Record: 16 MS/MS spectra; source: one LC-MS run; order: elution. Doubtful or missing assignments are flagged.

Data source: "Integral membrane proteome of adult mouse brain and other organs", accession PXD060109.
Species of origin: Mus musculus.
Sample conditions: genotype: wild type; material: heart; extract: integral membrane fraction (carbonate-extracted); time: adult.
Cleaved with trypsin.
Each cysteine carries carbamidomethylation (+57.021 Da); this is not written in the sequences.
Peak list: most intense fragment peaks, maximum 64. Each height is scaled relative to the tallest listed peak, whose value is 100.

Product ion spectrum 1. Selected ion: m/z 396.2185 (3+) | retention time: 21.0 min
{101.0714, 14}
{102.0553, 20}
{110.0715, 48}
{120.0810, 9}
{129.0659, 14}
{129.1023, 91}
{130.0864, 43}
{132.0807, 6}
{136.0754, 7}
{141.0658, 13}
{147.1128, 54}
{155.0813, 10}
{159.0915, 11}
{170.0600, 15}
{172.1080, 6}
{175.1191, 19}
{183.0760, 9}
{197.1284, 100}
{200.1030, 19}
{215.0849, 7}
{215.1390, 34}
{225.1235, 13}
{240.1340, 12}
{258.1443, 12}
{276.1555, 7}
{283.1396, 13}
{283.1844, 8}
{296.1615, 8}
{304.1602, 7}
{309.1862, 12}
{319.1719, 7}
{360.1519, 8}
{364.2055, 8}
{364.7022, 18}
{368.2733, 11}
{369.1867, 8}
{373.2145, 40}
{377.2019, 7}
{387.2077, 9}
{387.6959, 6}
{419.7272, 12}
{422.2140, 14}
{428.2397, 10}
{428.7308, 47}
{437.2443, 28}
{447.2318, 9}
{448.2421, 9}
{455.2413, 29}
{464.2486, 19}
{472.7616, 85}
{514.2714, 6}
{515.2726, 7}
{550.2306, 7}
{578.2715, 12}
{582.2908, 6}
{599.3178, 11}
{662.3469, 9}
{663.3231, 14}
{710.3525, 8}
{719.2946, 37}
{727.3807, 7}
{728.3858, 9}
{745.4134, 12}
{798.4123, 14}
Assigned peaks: -
First choice: unknown

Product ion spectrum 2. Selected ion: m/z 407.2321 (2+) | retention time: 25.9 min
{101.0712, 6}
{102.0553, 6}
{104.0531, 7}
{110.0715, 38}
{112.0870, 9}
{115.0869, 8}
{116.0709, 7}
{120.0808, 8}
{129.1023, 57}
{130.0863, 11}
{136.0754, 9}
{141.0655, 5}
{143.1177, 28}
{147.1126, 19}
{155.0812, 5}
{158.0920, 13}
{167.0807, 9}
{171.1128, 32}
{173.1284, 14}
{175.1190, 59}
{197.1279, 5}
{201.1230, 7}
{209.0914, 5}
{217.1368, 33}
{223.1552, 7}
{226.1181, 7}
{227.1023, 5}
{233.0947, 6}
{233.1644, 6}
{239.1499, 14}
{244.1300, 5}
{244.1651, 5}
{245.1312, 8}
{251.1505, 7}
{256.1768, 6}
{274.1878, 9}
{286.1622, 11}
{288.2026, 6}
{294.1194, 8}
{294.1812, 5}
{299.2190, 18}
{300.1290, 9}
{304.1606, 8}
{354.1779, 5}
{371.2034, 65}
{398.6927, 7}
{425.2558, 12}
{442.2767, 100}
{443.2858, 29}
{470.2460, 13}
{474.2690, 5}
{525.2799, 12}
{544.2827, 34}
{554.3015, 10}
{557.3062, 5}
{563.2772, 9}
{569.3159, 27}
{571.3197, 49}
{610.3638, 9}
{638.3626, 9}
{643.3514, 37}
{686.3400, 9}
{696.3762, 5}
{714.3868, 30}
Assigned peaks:
m/z 175.1190: y1
m/z 288.2026: y2
m/z 442.2767: y4
m/z 643.3514: y6
m/z 714.3868: y7
m/z 171.1128: b2
m/z 158.0920: y1-17
m/z 696.3762: y7-18
m/z 354.1779: b4-18
m/z 143.1177: a2
m/z 112.0870: imm(R-17)
First choice: VASNPGLR
Conf.: moderate

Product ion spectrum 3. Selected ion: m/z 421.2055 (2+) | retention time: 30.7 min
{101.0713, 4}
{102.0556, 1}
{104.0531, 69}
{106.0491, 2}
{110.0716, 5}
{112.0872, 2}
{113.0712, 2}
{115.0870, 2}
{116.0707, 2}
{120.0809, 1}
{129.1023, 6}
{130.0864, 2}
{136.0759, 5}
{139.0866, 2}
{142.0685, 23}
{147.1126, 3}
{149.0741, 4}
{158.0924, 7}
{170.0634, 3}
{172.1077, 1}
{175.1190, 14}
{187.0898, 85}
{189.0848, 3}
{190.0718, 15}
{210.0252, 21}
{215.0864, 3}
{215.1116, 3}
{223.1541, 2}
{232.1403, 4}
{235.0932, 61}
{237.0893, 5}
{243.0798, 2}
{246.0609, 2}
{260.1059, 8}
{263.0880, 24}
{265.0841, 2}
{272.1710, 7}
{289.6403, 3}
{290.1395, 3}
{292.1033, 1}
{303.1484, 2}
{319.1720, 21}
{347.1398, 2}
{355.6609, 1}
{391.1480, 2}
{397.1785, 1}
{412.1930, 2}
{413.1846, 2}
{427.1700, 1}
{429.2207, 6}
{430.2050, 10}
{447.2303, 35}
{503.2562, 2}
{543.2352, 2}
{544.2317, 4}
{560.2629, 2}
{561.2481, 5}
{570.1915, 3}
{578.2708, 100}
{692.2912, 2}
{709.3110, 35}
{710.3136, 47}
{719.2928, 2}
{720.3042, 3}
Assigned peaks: -
First choice: not identified

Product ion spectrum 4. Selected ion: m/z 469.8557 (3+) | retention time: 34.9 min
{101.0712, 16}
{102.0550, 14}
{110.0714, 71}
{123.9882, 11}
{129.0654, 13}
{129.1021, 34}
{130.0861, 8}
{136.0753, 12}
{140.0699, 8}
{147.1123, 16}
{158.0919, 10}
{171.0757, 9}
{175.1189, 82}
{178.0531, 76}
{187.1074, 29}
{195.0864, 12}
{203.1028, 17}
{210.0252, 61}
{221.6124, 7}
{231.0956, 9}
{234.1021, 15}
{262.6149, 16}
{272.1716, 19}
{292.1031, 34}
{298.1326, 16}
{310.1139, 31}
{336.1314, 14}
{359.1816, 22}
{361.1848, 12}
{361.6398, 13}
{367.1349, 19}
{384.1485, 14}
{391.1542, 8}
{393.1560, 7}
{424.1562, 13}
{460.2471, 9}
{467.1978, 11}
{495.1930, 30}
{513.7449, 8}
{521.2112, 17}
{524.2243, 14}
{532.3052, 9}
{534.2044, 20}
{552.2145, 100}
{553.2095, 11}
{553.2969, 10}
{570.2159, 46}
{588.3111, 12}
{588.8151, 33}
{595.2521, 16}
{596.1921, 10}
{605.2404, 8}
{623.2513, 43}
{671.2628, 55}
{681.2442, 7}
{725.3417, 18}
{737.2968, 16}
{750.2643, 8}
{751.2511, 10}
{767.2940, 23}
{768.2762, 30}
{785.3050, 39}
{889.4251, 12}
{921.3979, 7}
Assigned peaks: -
First choice: no reliable match

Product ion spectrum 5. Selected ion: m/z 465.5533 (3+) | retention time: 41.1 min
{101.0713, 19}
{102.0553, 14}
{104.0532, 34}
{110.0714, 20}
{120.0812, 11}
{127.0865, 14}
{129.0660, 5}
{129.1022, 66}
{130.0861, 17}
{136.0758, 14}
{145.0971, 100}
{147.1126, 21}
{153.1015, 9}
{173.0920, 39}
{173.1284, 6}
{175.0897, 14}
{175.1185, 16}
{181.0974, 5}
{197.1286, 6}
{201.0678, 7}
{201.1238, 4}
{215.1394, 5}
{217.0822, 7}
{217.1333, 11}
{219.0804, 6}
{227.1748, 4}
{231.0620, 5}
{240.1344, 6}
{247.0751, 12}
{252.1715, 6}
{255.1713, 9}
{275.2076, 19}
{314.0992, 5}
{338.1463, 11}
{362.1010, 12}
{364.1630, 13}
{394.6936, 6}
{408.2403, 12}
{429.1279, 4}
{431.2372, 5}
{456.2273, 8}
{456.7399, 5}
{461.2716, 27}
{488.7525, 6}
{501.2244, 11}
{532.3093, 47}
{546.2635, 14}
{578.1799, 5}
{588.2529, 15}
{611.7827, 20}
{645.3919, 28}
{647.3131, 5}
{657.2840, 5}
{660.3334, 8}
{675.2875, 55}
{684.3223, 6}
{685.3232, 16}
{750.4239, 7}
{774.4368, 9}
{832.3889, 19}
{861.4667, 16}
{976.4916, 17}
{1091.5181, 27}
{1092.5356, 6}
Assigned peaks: -
First choice: no peptide assigned

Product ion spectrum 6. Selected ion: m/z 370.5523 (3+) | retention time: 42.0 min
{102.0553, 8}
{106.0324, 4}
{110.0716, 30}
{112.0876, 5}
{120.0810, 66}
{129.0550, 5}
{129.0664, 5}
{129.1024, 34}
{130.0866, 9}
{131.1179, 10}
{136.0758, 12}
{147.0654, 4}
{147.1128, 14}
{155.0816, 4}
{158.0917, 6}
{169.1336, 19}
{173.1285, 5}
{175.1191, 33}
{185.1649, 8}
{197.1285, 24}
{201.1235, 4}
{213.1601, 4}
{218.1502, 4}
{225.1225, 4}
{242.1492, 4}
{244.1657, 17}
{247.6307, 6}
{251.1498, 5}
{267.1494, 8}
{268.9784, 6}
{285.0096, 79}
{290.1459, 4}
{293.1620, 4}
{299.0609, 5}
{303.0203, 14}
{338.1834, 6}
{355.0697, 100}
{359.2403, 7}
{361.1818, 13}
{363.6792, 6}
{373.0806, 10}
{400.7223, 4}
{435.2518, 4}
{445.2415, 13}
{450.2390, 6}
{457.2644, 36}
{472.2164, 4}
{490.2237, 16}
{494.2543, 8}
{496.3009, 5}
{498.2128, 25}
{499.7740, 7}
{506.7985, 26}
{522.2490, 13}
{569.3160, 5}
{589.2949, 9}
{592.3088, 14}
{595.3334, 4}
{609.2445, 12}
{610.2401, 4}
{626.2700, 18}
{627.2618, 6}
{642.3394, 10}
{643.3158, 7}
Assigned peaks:
m/z 175.1191: y1
m/z 400.7223: y7^2
m/z 457.2644: y8^2
m/z 506.7985: y9^2
m/z 197.1285: b2
m/z 158.0917: y1-17
m/z 169.1336: a2
m/z 112.0876: imm(R-17)
First choice: PVLSTPRPSR
Conf.: high
Elemental formula: C48H84N16O14
Monoisotopic mass: 1108.6353 Da
Bond coverage: 4 of 9
Taxon: Mus musculus

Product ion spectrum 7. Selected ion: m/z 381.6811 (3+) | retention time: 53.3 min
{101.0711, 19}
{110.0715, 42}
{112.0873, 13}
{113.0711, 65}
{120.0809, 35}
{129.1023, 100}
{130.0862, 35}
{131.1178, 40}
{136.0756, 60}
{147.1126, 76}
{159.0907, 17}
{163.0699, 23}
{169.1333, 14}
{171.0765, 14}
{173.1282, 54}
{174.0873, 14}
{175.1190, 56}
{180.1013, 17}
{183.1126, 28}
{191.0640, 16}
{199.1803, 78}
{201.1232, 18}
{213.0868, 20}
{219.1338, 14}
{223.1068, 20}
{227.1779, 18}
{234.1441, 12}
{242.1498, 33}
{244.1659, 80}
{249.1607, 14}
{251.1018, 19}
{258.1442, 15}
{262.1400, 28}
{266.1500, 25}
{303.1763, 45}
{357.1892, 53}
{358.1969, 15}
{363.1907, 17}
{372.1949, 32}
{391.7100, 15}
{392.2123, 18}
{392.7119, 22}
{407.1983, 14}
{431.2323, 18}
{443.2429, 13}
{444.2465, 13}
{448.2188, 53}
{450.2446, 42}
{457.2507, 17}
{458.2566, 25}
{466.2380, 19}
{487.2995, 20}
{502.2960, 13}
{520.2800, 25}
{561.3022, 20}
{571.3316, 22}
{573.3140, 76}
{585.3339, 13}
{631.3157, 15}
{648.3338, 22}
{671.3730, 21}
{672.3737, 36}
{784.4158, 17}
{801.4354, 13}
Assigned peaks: -
First choice: not identified

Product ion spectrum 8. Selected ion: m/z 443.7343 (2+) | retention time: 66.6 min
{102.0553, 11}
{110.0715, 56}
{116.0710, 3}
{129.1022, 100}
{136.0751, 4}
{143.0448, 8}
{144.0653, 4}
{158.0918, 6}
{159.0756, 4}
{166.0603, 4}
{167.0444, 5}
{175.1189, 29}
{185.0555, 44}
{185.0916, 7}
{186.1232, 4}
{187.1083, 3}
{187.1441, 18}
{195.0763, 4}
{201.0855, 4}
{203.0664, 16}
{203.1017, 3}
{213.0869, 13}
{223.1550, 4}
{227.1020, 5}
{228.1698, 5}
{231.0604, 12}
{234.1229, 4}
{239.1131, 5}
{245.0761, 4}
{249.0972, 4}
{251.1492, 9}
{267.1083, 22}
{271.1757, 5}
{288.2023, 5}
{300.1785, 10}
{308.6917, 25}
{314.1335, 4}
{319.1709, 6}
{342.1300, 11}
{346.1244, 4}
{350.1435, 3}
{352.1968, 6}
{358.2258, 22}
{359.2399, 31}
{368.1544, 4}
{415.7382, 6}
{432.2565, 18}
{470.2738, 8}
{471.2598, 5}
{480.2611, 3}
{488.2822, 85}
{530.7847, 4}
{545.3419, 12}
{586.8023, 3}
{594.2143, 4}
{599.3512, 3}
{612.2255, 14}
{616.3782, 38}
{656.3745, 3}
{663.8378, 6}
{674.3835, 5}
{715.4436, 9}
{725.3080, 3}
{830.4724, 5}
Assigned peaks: -
First choice: not identified
Seems to contain ions of: DDTLHETEDVKEAIR, 4+, precursor 443.47. Ions: y1 175.1189, b2 231.0604, y2 288.2023, y3 359.2399, y4 488.2822, y5 616.3782, y6 715.4436, y7 830.4724

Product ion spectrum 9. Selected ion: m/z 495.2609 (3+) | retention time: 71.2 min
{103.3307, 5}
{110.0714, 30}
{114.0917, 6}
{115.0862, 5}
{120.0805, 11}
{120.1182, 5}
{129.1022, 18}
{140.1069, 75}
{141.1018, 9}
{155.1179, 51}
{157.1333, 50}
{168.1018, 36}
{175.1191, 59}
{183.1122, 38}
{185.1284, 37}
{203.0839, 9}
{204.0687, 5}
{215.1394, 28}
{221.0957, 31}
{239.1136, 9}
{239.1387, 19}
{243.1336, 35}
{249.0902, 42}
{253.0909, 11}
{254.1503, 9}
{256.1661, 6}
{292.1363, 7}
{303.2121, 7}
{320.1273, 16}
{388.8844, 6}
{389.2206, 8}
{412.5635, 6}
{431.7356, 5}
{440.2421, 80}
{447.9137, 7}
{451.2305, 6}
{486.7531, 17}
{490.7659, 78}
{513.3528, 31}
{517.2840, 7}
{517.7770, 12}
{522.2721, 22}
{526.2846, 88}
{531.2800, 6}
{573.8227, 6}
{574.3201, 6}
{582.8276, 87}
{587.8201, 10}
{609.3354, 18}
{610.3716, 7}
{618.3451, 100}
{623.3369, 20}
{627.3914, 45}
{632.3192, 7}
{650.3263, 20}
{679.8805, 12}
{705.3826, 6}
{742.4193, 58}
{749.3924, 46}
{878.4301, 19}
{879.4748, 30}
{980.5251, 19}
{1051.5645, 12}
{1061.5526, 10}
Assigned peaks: -
First choice: not identified

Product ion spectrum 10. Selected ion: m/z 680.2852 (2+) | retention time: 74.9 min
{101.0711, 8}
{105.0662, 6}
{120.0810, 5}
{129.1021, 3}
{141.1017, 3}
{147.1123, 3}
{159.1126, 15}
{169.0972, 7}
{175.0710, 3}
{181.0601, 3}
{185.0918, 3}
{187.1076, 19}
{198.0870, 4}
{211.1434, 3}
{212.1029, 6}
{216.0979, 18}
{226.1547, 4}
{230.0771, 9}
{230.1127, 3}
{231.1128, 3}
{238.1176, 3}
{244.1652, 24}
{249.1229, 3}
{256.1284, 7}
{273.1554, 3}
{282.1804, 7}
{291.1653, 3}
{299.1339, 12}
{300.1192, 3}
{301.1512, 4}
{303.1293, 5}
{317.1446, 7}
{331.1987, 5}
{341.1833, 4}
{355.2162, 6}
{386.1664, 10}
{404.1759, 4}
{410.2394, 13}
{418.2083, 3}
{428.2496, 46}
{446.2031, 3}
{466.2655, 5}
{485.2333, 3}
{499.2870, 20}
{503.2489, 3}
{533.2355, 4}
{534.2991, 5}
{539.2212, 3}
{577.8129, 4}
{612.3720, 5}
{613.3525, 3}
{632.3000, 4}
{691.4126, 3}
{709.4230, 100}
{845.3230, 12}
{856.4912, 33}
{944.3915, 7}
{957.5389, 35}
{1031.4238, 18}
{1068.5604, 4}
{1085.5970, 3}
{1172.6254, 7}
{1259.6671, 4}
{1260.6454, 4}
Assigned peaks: -
First choice: none found
Seems to contain ions of: VSSQTFPLAPSPK, 2+, precursor 679.87. Ions: y1 147.1123, b2 187.1076, y2 244.1652, y3 331.1987, y4 428.2496, y5 499.2870, b5 503.2489, y6 612.3720, y7 709.4230, y8 856.4912, y9 957.5389, y10 1085.5970, y11 1172.6254, y12 1259.6671

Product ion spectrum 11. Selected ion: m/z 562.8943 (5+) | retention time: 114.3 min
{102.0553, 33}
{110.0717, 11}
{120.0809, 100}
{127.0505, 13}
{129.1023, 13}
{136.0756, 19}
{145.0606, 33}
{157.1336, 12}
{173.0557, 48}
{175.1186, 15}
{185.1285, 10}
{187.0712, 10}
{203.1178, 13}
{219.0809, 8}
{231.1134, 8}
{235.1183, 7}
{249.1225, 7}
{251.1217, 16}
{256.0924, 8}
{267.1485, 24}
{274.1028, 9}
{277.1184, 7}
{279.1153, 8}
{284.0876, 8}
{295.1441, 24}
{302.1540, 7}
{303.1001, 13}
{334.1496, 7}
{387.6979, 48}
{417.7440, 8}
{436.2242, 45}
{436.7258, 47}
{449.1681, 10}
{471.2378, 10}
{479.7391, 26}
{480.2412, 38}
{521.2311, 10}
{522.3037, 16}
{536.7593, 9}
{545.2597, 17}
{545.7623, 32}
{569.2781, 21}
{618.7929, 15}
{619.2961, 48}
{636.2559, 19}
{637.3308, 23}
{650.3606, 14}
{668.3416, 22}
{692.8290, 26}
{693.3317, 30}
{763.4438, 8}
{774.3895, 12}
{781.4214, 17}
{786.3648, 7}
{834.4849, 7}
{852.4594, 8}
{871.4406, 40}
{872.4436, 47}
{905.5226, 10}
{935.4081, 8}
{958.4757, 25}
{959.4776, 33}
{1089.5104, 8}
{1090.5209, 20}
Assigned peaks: -
First choice: unidentified

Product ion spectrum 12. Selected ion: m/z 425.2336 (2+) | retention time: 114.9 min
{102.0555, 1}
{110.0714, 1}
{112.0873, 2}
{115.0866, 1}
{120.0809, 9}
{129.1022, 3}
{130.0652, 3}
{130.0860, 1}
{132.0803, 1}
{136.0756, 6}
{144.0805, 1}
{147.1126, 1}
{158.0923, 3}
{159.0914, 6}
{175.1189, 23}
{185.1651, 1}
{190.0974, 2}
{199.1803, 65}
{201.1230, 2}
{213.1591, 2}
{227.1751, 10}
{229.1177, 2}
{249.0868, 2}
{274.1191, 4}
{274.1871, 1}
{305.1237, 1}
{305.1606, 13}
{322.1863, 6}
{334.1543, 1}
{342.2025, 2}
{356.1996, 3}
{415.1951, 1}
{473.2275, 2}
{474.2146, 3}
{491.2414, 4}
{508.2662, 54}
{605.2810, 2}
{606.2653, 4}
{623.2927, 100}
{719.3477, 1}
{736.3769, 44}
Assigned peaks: -
First choice: no confident match

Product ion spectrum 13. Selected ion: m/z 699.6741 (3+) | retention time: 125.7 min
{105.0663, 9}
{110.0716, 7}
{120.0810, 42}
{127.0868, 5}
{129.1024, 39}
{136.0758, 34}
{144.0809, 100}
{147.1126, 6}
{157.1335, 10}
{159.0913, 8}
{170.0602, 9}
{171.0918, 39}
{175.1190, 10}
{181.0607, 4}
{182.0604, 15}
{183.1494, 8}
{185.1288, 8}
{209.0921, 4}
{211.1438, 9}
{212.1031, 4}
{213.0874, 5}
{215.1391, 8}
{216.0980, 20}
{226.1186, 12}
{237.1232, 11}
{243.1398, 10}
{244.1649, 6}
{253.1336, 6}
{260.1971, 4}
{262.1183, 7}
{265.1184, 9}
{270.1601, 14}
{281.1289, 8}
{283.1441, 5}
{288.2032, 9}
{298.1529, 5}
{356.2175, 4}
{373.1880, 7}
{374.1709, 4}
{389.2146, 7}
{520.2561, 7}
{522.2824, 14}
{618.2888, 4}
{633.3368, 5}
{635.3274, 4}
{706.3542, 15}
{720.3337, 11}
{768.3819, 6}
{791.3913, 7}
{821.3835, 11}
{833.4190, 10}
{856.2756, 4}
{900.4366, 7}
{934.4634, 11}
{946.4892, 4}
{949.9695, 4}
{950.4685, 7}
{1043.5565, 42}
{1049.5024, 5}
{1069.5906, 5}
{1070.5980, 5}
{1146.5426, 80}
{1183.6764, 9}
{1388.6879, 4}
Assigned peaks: -
First choice: none found

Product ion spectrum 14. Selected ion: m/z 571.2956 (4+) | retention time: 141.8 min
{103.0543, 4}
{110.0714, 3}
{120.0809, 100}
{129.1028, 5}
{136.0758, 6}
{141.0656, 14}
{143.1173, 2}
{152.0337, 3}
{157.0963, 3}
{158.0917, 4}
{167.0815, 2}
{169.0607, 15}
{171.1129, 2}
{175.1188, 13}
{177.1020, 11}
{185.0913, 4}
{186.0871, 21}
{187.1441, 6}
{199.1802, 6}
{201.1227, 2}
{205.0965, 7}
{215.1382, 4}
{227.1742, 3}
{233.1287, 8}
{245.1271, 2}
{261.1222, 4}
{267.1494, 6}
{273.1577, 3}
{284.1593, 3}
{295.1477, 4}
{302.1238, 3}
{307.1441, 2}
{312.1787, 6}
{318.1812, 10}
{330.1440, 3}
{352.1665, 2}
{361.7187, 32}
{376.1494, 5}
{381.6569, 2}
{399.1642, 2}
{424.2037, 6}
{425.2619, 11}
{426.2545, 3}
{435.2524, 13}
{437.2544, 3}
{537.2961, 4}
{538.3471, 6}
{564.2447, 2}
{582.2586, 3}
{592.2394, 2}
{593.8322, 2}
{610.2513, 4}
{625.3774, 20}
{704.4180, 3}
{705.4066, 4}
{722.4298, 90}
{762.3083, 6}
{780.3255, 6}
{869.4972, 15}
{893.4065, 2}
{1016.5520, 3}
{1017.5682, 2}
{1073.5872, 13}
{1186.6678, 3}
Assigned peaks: -
First choice: unassigned

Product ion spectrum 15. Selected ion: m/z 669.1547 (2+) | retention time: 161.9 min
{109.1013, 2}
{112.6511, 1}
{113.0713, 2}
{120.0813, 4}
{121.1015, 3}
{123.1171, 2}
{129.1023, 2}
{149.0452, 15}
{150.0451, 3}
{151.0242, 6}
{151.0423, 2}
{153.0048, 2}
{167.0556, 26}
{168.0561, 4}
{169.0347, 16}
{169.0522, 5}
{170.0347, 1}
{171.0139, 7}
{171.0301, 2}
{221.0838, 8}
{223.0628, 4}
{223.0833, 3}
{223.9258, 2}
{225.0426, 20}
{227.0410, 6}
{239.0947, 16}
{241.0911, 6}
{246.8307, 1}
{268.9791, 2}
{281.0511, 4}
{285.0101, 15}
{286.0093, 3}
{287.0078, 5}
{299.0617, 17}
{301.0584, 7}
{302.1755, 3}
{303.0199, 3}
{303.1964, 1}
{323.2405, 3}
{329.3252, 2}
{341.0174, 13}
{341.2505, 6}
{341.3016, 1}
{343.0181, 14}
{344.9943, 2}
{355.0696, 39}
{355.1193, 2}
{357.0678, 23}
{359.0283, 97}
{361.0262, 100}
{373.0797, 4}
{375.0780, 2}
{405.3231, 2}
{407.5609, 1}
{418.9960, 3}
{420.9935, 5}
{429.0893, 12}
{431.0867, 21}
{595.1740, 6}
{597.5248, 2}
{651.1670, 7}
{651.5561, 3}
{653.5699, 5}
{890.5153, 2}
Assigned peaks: -
First choice: none found

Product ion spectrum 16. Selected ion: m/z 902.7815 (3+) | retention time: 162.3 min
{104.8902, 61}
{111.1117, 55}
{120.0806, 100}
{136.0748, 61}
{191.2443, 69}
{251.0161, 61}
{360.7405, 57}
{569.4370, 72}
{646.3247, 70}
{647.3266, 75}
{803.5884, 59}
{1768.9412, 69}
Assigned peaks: -
First choice: unassigned